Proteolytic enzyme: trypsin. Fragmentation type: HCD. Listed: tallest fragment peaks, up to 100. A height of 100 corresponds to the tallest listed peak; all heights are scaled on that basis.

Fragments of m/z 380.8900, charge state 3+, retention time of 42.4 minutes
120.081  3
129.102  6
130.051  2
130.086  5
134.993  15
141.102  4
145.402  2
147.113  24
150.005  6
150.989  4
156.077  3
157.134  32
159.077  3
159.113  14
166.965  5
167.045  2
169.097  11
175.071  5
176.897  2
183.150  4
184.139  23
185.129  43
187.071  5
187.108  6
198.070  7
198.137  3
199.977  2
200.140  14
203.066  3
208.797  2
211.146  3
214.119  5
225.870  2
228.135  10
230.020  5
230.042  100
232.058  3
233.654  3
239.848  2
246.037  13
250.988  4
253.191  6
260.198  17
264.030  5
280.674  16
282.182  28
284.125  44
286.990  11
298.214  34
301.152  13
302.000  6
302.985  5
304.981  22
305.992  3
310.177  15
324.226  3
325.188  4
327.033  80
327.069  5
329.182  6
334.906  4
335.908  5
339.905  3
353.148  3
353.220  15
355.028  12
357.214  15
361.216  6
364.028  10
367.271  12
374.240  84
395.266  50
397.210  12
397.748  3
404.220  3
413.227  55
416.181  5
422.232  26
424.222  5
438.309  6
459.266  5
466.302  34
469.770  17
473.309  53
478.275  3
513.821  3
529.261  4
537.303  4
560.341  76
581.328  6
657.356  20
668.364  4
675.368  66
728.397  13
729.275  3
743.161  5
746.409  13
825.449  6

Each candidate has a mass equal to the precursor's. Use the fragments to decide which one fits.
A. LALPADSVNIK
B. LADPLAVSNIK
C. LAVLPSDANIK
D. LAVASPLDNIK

The peptide is LALPADSVNIK (A). Series b and y, matched ions: 15 for A, 8 for B, 4 for C and 4 for D.

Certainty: fairly high
What each peak is: y1-18 at 129.102, y1-17 at 130.086, int PA-28 at 141.102, y1 at 147.113, a2 at 157.134, int AD-28 at 159.077, int SV-28 at 159.113, int PA at 169.097, int DS-28 at 175.071, int LP-28 at 183.150, b2 at 185.129, int AD at 187.071, int SV at 187.108, int NI-28 at 200.140, int DS at 203.066, int LP at 211.146, int VN at 214.119, int NI at 228.135, y2 at 260.198, y5(2+) at 280.674, int ALP at 282.182, int PAD at 284.125, b3 at 298.214, int SVN at 301.152, y6-18(2+) at 329.182, int ALPA at 353.220, y3-17 at 357.214, a4 at 367.271, y3 at 374.240, b4 at 395.266, int LPAD at 397.210, y8-18(2+) at 413.227, int DSVN at 416.181, y8(2+) at 422.232, a5 at 438.309, b5 at 466.302, y9-18(2+) at 469.770, y4 at 473.309, y5 at 560.341, b6 at 581.328, y6-18 at 657.356, b7 at 668.364, y6 at 675.368, y7-18 at 728.397, y7 at 746.409, y8-18 at 825.449